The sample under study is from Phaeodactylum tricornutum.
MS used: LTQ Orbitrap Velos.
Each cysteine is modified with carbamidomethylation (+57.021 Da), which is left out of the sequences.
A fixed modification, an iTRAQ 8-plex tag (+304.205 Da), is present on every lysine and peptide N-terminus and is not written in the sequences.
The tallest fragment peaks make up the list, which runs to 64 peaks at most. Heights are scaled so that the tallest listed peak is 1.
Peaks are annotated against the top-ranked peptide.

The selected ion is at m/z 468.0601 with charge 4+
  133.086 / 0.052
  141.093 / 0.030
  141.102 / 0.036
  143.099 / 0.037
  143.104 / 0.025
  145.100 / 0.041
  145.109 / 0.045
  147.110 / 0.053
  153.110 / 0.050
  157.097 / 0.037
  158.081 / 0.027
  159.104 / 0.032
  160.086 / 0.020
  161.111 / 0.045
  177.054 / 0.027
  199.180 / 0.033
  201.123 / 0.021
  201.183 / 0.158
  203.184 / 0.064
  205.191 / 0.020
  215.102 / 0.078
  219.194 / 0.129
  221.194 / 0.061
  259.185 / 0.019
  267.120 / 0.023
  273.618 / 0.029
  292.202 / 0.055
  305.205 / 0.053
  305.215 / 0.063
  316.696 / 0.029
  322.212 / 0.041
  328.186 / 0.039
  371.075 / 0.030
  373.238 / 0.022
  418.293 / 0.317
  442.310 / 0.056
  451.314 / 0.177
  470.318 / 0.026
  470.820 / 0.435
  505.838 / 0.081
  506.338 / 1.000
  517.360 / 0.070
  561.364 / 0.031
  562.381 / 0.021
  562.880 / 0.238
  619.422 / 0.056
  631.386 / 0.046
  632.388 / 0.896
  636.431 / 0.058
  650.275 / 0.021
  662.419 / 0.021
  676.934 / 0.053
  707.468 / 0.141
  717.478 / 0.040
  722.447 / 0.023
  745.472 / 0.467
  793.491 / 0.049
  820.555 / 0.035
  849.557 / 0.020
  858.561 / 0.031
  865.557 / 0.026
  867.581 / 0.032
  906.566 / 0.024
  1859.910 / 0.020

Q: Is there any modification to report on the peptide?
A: No, there is none to report.

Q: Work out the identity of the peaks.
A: 451.314 is y1; 442.310 is y2++; 470.820 is y3++; 506.338 is y4++; 562.880 is y5++; 619.422 is y6++; 676.934 is y7++; 418.293 is b1; 517.360 is b2; 632.388 is b3; 745.472 is b4; 858.561 is b5; 717.478 is a4; 215.102 is int VD; 328.186 is int VDL; 561.364 is int AGK; 305.215 is tag ion

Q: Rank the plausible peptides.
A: IVDLIAGKK
Conf.: 0.99

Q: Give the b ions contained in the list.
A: b1, b2, b3, b4 and b5.

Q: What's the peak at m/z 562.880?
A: m/z 562.880 is assigned as y5++, that is, the last 5 residues (IAGKK), charge 2+.